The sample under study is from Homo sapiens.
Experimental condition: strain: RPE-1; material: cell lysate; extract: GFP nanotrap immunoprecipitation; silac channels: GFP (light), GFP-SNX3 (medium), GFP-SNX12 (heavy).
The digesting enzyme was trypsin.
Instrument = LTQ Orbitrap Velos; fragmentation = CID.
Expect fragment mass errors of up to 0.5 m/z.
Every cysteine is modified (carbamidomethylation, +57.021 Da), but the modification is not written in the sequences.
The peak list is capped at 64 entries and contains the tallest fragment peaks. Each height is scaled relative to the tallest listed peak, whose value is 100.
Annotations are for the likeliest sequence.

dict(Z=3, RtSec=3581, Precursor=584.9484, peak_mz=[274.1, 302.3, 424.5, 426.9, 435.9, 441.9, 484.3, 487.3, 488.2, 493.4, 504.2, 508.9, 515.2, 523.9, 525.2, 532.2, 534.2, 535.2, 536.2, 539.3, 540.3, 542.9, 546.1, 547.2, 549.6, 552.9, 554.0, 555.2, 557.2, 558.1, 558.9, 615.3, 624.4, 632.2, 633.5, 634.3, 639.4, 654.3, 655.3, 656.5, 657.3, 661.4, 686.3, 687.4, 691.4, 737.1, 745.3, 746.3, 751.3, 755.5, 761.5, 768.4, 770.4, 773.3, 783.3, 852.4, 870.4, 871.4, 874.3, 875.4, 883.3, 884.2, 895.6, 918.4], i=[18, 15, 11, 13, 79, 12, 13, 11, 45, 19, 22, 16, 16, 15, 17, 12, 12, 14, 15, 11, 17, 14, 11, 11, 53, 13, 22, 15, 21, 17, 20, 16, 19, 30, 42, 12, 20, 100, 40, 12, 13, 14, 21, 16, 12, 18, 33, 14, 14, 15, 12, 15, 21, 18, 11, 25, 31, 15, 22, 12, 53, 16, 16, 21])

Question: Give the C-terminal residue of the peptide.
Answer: Lysine, i.e. K.

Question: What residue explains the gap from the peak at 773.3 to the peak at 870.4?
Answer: The gap amounts to 97.1; the matching residue is proline (P) at residue mass 97.1.

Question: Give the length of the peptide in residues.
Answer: A total of 16 residues.

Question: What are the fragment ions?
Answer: y2 (302.3) | y4 (488.2) | y6 (686.3) | y7 (773.3) | y8 (870.4) | y8^2+ (435.9) | y9^2+ (493.4) | b5 (525.2) | b7 (768.4) | b8 (883.3) | b10^2+ (534.2) | b12^2+ (633.5) | b7-NH3 (751.3) | y8 isotope (871.4) | b8 isotope (884.2)

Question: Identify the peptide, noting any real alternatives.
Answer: GK(+8)SDENEDPSVVGEFK(+8)
Probability correct: 99%

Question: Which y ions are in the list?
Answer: y2, y4, y6, y7, y8 and y9.

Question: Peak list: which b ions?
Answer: b5, b7, b8, b10 and b12.

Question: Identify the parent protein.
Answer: Myoferlin (MYOF, Q9NZM1), residues 1506 to 1521.